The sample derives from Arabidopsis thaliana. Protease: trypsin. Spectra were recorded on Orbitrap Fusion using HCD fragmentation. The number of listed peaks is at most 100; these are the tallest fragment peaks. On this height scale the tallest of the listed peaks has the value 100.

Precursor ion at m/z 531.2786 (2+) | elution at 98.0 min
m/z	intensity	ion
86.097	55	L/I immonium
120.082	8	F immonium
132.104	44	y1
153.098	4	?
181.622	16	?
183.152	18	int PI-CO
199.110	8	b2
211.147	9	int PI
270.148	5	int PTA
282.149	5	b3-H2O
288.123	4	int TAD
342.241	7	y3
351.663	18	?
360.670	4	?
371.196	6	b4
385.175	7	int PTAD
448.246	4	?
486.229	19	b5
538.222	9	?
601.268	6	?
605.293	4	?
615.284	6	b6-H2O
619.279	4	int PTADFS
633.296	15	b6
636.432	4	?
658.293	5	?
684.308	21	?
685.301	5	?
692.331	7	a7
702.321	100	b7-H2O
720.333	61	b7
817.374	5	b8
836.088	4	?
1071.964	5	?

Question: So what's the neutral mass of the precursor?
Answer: 1060.543 Da = 2 × (m/z − 1.00728).

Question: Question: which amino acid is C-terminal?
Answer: Leucine or isoleucine [L/I].

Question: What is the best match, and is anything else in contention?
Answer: TPTADFSPIL (near certain, 98%)

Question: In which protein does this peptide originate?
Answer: ATP synthase gamma chain 1, chloroplastic (ATPC1, Q01908), residues 282 to 291; it is shared, with other genes numbering 2.

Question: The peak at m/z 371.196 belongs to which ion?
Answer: The ion b4 gives the peak at m/z 371.196; it corresponds to the first 4 residues (TPTA), charge 1+.

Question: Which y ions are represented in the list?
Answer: y1 and y3.

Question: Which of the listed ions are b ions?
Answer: b2, b4, b5, b6, b7 and b8.